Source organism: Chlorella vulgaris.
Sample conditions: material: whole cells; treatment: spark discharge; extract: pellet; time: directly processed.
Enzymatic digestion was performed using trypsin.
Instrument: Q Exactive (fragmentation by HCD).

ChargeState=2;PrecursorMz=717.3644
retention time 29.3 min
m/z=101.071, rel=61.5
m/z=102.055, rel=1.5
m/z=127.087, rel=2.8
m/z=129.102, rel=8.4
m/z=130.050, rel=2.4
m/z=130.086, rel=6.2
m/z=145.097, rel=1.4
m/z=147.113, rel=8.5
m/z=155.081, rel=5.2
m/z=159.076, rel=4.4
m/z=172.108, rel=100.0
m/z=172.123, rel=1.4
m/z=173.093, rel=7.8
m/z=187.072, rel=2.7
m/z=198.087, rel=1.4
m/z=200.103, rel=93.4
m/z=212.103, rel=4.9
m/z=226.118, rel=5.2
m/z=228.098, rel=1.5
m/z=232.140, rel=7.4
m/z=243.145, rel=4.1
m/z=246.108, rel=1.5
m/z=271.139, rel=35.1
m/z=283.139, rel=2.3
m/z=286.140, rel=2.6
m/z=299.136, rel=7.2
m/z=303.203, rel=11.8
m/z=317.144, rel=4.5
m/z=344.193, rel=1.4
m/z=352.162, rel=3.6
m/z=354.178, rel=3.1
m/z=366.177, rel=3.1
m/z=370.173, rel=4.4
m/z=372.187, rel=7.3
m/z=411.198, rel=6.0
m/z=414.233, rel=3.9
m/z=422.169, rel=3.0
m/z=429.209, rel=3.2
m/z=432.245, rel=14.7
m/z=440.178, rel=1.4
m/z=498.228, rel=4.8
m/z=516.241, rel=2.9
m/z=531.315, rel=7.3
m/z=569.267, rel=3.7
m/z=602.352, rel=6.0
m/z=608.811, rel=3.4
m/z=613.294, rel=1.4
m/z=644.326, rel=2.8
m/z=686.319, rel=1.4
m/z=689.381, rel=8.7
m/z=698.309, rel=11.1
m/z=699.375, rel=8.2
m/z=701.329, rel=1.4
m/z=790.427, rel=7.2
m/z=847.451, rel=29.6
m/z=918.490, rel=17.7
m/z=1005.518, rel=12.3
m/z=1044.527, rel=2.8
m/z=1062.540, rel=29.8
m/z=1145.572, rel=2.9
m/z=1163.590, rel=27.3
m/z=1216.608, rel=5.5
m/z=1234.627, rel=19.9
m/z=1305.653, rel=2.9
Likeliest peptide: [Carbamidomethyl]-AAATGSAGTSAVEGVK (85%)
Precursor error: -1.1 ppm | Bonds covered: 14 of 15 | Source protein: Uncharacterized protein (D9Q98_008180, A0A9D4YSZ8) | Taxon: Chlorella vulgaris | Observed mass: 1432.714 Da
Explained peaks: 101.071 is a1; 102.055 is immonium E; 129.102 is y1-H2O; 130.086 is y1-NH3; 145.097 is int(AT-CO); 147.113 is y1; 155.081 is int(AT-H2O); 159.076 is int(TG); 172.108 is a2; 173.093 is int(AT); 187.072 is int(EG); 200.103 is b2; 228.098 is int(TGS-H2O); 243.145 is a3; 246.108 is int(TGS); 271.139 is b3; 286.140 is int(VEG); 303.203 is y3; 317.144 is int(ATGS); 344.193 is a4; 354.178 is b4-H2O; 372.187 is b4; 411.198 is b5-H2O; 414.233 is y4-H2O; 429.209 is b5; 432.245 is y4; 498.228 is b6-H2O; 516.241 is b6; 531.315 is y5; 569.267 is b7-H2O; 602.352 is y6; 608.811 is y14-H2O(2+); 644.326 is y15-H2O(2+); 689.381 is y7; 790.427 is y8; 847.451 is y9; 918.490 is y10; 1005.518 is y11; 1044.527 is y12-H2O; 1062.540 is y12; 1145.572 is y13-H2O; 1163.590 is y13; 1216.608 is y14-H2O; 1234.627 is y14; 1305.653 is y15